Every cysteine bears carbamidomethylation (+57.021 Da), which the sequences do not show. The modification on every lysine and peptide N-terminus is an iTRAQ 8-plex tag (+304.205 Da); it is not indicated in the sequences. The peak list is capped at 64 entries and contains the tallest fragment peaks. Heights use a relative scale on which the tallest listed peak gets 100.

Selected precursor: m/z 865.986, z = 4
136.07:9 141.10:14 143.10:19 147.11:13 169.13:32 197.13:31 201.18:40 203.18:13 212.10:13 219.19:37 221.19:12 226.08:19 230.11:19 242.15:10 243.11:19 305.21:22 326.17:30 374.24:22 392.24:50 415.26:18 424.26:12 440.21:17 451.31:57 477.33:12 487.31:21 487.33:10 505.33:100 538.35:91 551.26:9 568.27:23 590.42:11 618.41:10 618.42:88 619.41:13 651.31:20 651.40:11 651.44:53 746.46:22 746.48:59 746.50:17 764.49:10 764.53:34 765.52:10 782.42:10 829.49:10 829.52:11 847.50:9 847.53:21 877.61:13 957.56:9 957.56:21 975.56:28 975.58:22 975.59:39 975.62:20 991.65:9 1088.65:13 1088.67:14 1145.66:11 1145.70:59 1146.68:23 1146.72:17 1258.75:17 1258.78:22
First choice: SIIQTQLGIPVENQTLSTNQNLLLSK (very strong)
Modified residues: only the fixed ones | Molecular formula: C138[13C]14H262N40[15N]2O48 | Calculated mass: 3459.9762 Da | Intensity explained: 55% | Bond coverage: 15 of 25 | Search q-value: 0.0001 | Observed mass: 3459.915 Da | Stretches of unproven order: P10-Q20
Ion assignments: internal QT-H2O at 212.10, internal QT at 230.11, internal IQ at 242.15, internal NQ at 243.11, cleaved tag at 305.21, internal PVE at 326.17, b1 at 392.24, internal PVEN at 440.21, y1 at 451.31, a2 at 477.33, b2-H2O at 487.31, b2 at 505.33, y2 at 538.35, internal PVENQ at 568.27, a3 at 590.42, b3 at 618.41, y3 at 651.44, b4 at 746.48, y4-H2O at 746.50, y4 at 764.53, b5-H2O at 829.52, b5 at 847.53, y5 at 877.61, b6-H2O at 957.56, b6 at 975.58, y6 at 991.65, b7 at 1088.65, b8 at 1145.70, b9 at 1258.75

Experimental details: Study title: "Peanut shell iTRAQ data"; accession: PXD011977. The analysed material came from Arachis hypogaea. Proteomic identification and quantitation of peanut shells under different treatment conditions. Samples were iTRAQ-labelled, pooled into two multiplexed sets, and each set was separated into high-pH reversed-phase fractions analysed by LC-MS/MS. Conditions of this sample: run type: fraction series; material: shell; extract: high-pH reversed-phase peptide fraction; itraq channels: mixed treatment conditions. Digestion protease: trypsin. Tandem mass spectra were obtained on TripleTOF 5600.